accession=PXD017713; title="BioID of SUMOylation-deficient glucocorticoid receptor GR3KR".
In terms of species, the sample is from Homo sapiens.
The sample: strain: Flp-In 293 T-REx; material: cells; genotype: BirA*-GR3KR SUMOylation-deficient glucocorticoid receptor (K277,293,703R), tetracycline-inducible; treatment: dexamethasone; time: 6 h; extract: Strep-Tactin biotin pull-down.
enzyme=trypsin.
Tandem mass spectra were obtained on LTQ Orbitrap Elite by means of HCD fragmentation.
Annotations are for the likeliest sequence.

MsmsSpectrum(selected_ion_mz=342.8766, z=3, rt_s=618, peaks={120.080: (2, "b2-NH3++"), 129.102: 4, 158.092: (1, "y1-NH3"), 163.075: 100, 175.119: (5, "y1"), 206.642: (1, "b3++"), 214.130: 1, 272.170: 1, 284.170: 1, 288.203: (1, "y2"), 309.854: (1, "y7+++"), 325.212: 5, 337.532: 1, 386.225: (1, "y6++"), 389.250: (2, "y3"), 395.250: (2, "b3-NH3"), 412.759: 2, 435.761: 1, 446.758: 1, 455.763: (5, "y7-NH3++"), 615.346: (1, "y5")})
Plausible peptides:
1) VRRPETLR (confidence 0.99)
Backbone bonds with an ion: 6 of 7
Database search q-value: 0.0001
From protein: Nipped-B-like protein (NIPBL, Q6KC79)
Taxon: Homo sapiens
Residues whose order the peaks leave open: P4-E5